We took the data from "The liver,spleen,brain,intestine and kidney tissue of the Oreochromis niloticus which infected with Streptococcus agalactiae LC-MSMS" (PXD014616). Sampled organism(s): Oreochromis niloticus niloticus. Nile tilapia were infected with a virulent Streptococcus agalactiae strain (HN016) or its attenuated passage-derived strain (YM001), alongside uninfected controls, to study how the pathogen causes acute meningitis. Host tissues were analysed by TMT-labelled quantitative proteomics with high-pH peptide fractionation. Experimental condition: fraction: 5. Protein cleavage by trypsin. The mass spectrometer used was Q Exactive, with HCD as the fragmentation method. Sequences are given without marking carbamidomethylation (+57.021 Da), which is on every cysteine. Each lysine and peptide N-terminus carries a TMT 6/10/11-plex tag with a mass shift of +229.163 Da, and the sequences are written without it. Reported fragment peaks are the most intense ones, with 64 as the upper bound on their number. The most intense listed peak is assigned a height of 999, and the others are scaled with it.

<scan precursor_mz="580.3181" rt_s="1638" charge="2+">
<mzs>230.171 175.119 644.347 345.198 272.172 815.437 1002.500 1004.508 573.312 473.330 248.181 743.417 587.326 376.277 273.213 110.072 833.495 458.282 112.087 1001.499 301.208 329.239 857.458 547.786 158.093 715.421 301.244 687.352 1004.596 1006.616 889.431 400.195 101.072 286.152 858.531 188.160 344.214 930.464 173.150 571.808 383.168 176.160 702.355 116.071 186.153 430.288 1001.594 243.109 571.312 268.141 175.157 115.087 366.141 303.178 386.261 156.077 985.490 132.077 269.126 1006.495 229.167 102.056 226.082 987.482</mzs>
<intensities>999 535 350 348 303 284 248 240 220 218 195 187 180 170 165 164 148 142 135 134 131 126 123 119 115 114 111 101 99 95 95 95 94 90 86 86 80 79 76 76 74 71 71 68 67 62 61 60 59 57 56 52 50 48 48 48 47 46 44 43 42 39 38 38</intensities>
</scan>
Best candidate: DLEGVNQR [99%]
Calculated monoisotopic mass: 1158.6196 Da | Precursor error: +1.8 ppm | Matched intensity: 51% | Backbone bonds with an ion: 7 of 7 | Protein match: Myosin-9 (MYH9, A0A669EBV6) | Taxon: Oreochromis niloticus | Neutral mass: 1158.622 Da | Order taken from the database: none
Peak assignments: y1 +R at 175.119 | y2 +Q at 303.178 | y5 +GVN at 573.312 | y6 +E at 702.355 | y7 +L at 815.437 | b1 +D at 345.198 | b2 +L at 458.282 | b3 +E at 587.326 | b4 +G at 644.347 | b5 +V at 743.417 | b6 +N at 857.458 | y1-NH3 at 158.093 | y2-NH3 at 286.152 | y3-NH3 at 400.195 | a2 at 430.288 | a5 at 715.421 | p-H2O++ at 571.312 | p-NH3++ at 571.808 | Imm-Q at 101.072 | Imm-E at 102.056 | Imm-R-NH3 at 112.087 | tag ion at 230.171